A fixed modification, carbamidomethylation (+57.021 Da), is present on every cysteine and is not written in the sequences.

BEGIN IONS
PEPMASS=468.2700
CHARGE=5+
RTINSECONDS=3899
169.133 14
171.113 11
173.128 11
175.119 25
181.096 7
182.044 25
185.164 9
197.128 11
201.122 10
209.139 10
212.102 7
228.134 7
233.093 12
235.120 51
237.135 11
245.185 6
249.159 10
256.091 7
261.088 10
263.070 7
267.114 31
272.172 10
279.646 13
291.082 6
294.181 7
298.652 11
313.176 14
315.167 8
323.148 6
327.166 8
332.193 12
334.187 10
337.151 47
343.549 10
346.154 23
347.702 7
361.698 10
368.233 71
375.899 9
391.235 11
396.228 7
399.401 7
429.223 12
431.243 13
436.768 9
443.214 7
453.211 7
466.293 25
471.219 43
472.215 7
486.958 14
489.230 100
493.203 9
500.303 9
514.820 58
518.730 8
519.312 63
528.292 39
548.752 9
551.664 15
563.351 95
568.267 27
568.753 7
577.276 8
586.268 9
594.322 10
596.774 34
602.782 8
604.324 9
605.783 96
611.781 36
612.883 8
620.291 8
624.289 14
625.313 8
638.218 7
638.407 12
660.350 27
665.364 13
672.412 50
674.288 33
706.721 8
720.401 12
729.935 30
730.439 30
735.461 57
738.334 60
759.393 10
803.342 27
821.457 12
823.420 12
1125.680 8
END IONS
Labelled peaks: {"y1+": 175.119, "y2+": 272.172, "y5+": 638.407, "y6+": 735.461, "y6++": 368.233, "y8++": 466.293, "y9++": 514.820, "y9+++": 343.549, "y10+": 1125.680, "y10++": 563.351, "y10+++": 375.899, "y11++": 612.883, "y13++": 729.935, "y13+++": 486.958, "y14+++": 519.312, "y15+++": 551.664, "b3+": 315.167, "b5+": 489.230, "b5-H2O+": 471.219, "b6-H2O+": 568.267, "int(PVP)": 294.181, "int(PHV)": 334.187, "int(PVPP)": 391.235, "int(PPPH)": 429.223, "int(PPPHV)": 528.292, "y13++ 13C": 730.439}
Plausible peptides:
1. KDASSPVPPPHVPPPVPPLRPR, probability 99%
Chemical formula: C108H173N31O27
Theoretical neutral mass: 2336.3117 Da
Precursor error: +0.8 ppm
Share of listed intensity explained: 43%
Bond coverage: 13 of 21
Taxon: Homo sapiens
Measured neutral mass: 2336.314 Da

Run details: Organism(s): Homo sapiens. Experimental condition: material: saphenous vein tissue; clinical group: normal saphenous vein; extract: 0.5 M NaCl extract. Fragmentation was done with HCD.